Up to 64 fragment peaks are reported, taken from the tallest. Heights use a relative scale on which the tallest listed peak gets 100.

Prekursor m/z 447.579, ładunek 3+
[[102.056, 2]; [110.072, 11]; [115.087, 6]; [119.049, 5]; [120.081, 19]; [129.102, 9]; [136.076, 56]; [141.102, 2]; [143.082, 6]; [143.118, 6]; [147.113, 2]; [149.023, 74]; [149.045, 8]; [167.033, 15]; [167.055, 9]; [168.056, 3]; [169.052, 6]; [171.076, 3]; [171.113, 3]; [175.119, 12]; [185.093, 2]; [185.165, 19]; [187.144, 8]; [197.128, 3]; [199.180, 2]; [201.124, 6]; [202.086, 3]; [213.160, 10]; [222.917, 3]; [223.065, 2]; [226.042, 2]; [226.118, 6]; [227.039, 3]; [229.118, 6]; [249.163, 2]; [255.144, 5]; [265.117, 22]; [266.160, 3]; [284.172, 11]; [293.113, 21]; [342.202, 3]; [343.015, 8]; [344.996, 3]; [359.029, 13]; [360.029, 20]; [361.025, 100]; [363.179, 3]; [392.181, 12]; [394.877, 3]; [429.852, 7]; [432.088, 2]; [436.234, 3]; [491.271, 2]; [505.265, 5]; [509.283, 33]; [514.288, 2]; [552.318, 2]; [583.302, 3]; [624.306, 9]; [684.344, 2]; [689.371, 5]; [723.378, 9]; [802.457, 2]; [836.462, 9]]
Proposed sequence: YEVILVDPQHK - 99%
Elemental formula: C62H97N15O18
Monoisotopic mass: 1339.7136 Da
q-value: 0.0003
Order taken from the database: Y1-E2, P8-Q9
Peak assignments: 102.056 immonium E; 110.072 immonium H; 129.102 y1-H2O; 136.076 immonium Y; 147.113 y1; 255.144 y4^2; 265.117 a2; 266.160 y2-H2O; 284.172 y2; 293.113 b2; 342.202 int. EVI; 363.179 int. PQH; 392.181 b3; 491.271 y4-H2O; 505.265 b4; 509.283 y4; 624.306 y5; 723.378 y6; 836.462 y7

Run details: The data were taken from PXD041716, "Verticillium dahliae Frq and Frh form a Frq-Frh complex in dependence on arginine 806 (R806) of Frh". Material from Verticillium dahliae JR2 was analysed. Recorded for this sample: strain: JR2; material: mycelium; medium: simulated xylem medium; time: 2 days; extract: GFP pull-down eluate. Protease used: trypsin. What were the spectra measured on? Q Exactive HF. Charge deconvolution was applied to those fragments whose charge was readable.